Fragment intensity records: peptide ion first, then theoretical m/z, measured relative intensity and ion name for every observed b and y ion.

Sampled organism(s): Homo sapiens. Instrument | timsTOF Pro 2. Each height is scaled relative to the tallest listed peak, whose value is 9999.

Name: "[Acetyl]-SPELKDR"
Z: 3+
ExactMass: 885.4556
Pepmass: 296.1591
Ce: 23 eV
productMz: [227.10, 266.17, 290.15, 356.15, 418.24, 469.23, 531.32, 597.32, 660.37]
height: [3462, 3606, 3125, 2956, 9999, 3244, 3437, 2428, 4567]
label: ["b(2)", "y(4)^2+", "y(2)", "b(3)", "y(3)", "b(4)", "y(4)", "b(5)", "y(5)"]

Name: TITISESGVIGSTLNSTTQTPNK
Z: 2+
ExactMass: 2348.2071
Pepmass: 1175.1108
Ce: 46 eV
productMz: [358.21, 429.27, 459.26, 587.31, 688.36, 789.41, 876.44, 888.47, 1001.55, 1058.57, 1103.57, 1348.67]
height: [8178, 6298, 9999, 9281, 4973, 7621, 4143, 4253, 5912, 5912, 3425, 7514]
label: ["y(3)", "b(4)", "y(4)", "y(5)", "y(6)", "y(7)", "y(8)", "b(9)", "b(10)", "b(11)", "y(10)", "y(13)"]

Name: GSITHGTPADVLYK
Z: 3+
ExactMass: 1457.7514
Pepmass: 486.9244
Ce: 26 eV
productMz: [310.18, 403.23, 423.26, 575.30, 601.31, 637.36, 654.32, 657.86, 708.39, 805.45, 822.41]
height: [8017, 9999, 5678, 4631, 7353, 4475, 4084, 5019, 4084, 1128, 2412]
label: ["y(2)", "y(7)^2+", "y(3)", "b(12)^2+", "y(11)^2+", "y(5)", "b(7)", "y(12)^2+", "y(6)", "y(7)", "b(9)"]

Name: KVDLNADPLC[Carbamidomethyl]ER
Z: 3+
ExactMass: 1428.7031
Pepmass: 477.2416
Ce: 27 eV
productMz: [343.20, 464.19, 570.32, 577.28, 641.36, 674.33, 853.44]
height: [3935, 9999, 5737, 5371, 3484, 6967, 3647]
label: ["b(3)", "y(3)", "b(5)", "y(4)", "b(6)", "y(5)", "b(8)"]

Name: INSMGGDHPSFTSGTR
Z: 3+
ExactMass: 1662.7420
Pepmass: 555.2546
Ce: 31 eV
productMz: [228.13, 315.17, 333.19, 420.22, 426.71, 495.24, 521.27, 552.76, 560.25, 581.27, 609.78, 668.34, 675.30, 718.81, 755.37, 775.84, 852.42, 989.48, 1104.51, 1161.53, 1218.55]
height: [1462, 4084, 840, 1714, 2151, 2890, 2218, 2135, 2353, 2756, 8891, 2016, 6371, 6098, 4301, 8905, 9999, 2168, 1781, 1210, 1865]
label: ["b(2)", "b(3)", "y(3)", "y(4)", "y(8)^2+", "y(9)^2+", "y(5)", "y(10)^2+", "b(6)", "y(11)^2+", "y(12)^2+", "y(6)", "y(13)^2+", "y(14)^2+", "y(7)", "y(15)^2+", "y(8)", "y(9)", "y(10)", "y(11)", "y(12)"]

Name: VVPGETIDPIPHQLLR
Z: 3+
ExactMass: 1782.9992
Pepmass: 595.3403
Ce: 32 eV
productMz: [288.20, 382.23, 529.35, 601.36, 651.88, 666.40, 716.40, 744.91, 763.46, 793.44, 876.54, 973.59]
height: [9774, 9999, 3615, 6552, 7402, 6215, 7118, 9433, 6835, 5707, 8417, 3955]
label: ["y(2)", "y(6)^2+", "y(4)", "y(10)^2+", "y(11)^2+", "y(5)", "y(12)^2+", "y(13)^2+", "y(6)", "y(14)^2+", "y(7)", "y(8)"]

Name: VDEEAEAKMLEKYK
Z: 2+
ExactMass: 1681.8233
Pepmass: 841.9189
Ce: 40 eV
productMz: [310.18, 438.27, 567.31, 673.27, 680.40, 939.53]
height: [9999, 9506, 5219, 9779, 3625, 7416]
label: ["y(2)", "y(3)", "y(4)", "b(6)", "y(5)", "y(7)"]